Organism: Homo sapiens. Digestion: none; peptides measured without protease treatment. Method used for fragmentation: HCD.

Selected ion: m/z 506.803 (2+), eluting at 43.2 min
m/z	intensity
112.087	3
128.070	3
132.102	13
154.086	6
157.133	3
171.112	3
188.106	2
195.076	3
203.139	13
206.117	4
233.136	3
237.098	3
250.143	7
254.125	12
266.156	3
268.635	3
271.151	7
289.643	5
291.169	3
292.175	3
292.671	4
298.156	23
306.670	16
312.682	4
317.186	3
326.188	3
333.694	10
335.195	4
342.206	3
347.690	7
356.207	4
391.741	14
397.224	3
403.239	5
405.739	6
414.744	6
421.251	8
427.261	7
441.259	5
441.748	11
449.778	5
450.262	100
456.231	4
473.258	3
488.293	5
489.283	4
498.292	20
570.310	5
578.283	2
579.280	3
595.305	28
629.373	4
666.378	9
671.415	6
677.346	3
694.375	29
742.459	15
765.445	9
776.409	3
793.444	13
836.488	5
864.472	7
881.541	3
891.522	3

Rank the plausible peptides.
NRANRVVAI
Estimated confidence: 99%
Competing matches: n/a

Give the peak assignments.
y1 132.10
y2 203.14
y6 671.42
y7 742.46
y8^2 449.78
b2 271.15
b4 456.23
b5^2 306.67
b6^2 356.21
b7^2 405.74
b8^2 441.26
y8-NH3 881.54
b2-NH3 254.13
b5-NH3 595.31
b5-NH3^2 298.16
b6-NH3 694.38
b6-NH3^2 347.69
b7-NH3 793.44
b7-NH3^2 397.22
b8-NH3 864.47
precursor-NH3^2 498.29
VA internal 171.11
imm. R-NH3 112.09

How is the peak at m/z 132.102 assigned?
At m/z 132.102: y1, corresponding to the last residue (I), charge 1+.

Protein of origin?
DNA topoisomerase I, mitochondrial (TOP1MT, Q969P6), residues 456 to 464.